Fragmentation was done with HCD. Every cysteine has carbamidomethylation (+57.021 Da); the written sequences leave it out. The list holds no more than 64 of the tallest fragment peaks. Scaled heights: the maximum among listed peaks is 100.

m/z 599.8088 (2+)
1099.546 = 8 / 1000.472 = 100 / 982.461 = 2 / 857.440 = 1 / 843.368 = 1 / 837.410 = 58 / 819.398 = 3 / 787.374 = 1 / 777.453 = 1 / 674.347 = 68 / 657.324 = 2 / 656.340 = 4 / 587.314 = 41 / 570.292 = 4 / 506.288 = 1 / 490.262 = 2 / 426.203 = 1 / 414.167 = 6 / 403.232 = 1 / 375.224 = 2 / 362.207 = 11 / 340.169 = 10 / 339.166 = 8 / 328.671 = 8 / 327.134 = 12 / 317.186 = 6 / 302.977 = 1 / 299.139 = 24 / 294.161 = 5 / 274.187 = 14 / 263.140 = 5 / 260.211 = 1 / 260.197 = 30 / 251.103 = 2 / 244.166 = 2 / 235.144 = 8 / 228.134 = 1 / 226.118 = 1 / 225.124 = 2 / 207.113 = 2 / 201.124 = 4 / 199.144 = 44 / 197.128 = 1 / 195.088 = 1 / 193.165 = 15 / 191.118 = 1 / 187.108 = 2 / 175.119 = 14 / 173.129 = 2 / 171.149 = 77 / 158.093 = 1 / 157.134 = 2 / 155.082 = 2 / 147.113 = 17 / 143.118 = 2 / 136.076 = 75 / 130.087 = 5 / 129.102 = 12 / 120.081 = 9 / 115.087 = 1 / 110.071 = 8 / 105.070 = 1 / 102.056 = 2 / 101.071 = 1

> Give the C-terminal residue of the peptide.
R (arginine).

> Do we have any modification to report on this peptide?
No, none to report.

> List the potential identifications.
VVYYSPSEVR - 0.99

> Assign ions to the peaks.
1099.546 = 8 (y9) / 1000.472 = 100 (y8) / 982.461 = 2 (y8-H2O) / 857.440 = 1 (?) / 843.368 = 1 (?) / 837.410 = 58 (y7) / 819.398 = 3 (y7-H2O) / 787.374 = 1 (?) / 777.453 = 1 (?) / 674.347 = 68 (y6) / 657.324 = 2 (y6-NH3) / 656.340 = 4 (y6-H2O) / 587.314 = 41 (y5) / 570.292 = 4 (y5-NH3) / 506.288 = 1 (?) / 490.262 = 2 (y4) / 426.203 = 1 (int VYY) / 414.167 = 6 (int YYS) / 403.232 = 1 (y3) / 375.224 = 2 (?) / 362.207 = 11 (b3) / 340.169 = 10 (?) / 339.166 = 8 (?) / 328.671 = 8 (y6-H2O++) / 327.134 = 12 (int YY) / 317.186 = 6 (?) / 302.977 = 1 (?) / 299.139 = 24 (int YY-CO) / 294.161 = 5 (y5++) / 274.187 = 14 (y2) / 263.140 = 5 (int VY) / 260.211 = 1 (?) / 260.197 = 30 (?) / 251.103 = 2 (int YS) / 244.166 = 2 (?) / 235.144 = 8 (int VY-CO) / 228.134 = 1 (?) / 226.118 = 1 (?) / 225.124 = 2 (?) / 207.113 = 2 (?) / 201.124 = 4 (?) / 199.144 = 44 (b2) / 197.128 = 1 (?) / 195.088 = 1 (?) / 193.165 = 15 (?) / 191.118 = 1 (?) / 187.108 = 2 (?) / 175.119 = 14 (y1) / 173.129 = 2 (?) / 171.149 = 77 (a2) / 158.093 = 1 (y1-NH3) / 157.134 = 2 (?) / 155.082 = 2 (?) / 147.113 = 17 (?) / 143.118 = 2 (?) / 136.076 = 75 (immonium Y) / 130.087 = 5 (?) / 129.102 = 12 (?) / 120.081 = 9 (?) / 115.087 = 1 (?) / 110.071 = 8 (?) / 105.070 = 1 (?) / 102.056 = 2 (immonium E) / 101.071 = 1 (?)

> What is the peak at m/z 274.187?
Ion: y2. m/z: 274.187. Corresponds to the last 2 residues (VR), charge 1+.

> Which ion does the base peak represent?
The signal at m/z 1000.472 is annotated y8: the last 8 residues (YYSPSEVR), charge 1+.

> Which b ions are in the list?
b2 and b3.